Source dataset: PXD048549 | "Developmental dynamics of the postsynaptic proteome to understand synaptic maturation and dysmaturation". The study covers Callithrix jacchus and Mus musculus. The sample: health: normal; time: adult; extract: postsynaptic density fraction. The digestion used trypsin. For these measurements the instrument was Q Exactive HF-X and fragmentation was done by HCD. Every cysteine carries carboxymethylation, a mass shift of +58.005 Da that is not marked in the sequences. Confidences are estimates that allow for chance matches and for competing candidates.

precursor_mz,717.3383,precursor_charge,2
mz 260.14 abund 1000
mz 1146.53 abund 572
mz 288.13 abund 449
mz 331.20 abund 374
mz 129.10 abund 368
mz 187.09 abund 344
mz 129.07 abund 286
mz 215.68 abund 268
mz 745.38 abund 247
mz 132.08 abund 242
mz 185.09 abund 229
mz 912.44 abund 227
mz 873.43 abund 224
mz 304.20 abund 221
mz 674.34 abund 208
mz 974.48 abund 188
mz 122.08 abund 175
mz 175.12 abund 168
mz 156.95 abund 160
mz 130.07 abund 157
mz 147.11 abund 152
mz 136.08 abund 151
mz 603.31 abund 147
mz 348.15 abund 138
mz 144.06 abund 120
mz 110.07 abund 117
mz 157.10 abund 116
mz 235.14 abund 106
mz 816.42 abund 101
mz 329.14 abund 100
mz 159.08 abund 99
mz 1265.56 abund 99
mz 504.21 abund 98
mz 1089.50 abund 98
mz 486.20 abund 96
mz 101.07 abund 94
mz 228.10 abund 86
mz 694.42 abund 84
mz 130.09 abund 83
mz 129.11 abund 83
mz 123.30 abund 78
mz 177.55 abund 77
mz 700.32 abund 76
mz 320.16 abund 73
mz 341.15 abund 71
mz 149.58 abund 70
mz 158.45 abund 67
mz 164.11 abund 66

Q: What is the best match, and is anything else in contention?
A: TWGDTGAAAGGGTPSK, probability 99%

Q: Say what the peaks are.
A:
| m/z | ion |
|---|---|
| 101.07 | internal-GA-CO |
| 129.07 | internal-GA |
| 129.10 | y1-H2O |
| 130.09 | y1-NH3 |
| 147.11 | y1 |
| 157.10 | internal-PS-CO |
| 159.08 | internal-TG |
| 185.09 | internal-PS |
| 260.14 | a2 |
| 288.13 | b2 |
| 331.20 | y3 |
| 603.31 | y7 |
| 674.34 | y8 |
| 745.38 | y9 |
| 816.42 | y10 |
| 873.43 | y11 |
| 974.48 | y12 |
| 1089.50 | y13 |
| 1146.53 | y14 |

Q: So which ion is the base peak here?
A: The ion observed at m/z 260.14 is a2. It represents the first 2 residues (TW), charge 1+, minus CO.

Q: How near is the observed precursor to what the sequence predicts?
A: m/z (calc) = 717.3364; error = +2.6 ppm.

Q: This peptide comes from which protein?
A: Protein kinase cAMP-dependent type II regulatory subunit beta (PRKAR2B, A0A8I3WS06, Callithrix jacchus), residues 57 to 72.